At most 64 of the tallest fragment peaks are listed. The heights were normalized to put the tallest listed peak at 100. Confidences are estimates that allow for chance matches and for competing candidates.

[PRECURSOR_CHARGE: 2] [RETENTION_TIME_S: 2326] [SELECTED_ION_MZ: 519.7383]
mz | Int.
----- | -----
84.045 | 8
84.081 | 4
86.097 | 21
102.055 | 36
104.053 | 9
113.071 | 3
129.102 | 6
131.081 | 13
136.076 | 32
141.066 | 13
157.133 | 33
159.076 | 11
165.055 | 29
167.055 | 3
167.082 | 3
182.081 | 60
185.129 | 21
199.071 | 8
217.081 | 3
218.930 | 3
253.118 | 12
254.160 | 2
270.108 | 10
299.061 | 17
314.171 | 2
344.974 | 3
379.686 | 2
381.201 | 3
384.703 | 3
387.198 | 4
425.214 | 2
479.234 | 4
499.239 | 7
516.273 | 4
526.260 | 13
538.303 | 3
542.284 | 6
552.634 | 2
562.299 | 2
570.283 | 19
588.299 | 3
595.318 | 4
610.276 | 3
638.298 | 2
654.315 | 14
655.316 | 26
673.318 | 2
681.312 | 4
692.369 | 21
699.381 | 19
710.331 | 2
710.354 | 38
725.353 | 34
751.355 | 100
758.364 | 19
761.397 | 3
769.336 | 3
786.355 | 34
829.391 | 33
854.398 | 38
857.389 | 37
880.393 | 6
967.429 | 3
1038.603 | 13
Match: ASEPRNMAY [almost certain]
Chemical formula: C43H67N13O15S; Calculated mass: 1037.4600 Da; Precursor error: +1.9 ppm; Bond coverage: 6 of 8; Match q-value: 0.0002; Species: Homo sapiens; Stretches of unproven order: P4-N6
Peaks accounted for: 182.081 is y(1), 253.118 is y(2), 751.355 is y(6), 880.393 is y(7), 967.429 is y(8), 159.076 is b(2), 655.316 is b(6), 786.355 is b(7), 857.389 is b(8), 141.066 is b(2)-18, 270.108 is b(3)-18, 769.336 is b(7)-17, 131.081 is a(2), 758.364 is a(7), 199.071 is internal SE-18, 217.081 is internal SE, 254.160 is internal PR, 570.283 is internal PRNMA, 84.045 is immonium E-18, 102.055 is immonium E, 104.053 is immonium M, 136.076 is immonium Y
Probably co-isolated: ALEAQTSRY (2+), giving 185.129 is b(2), 314.171 is b(3), 425.214 is y(3), 526.260 is y(4), 654.315 is y(5), 725.353 is y(6), 854.398 is y(7)

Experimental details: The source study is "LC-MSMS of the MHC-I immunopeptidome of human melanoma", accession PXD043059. Sample origin: Homo sapiens. Sample details: extract: MHC class I immunoprecipitated peptides. Prep note: protease digestion skipped. Instrument | orbitrap.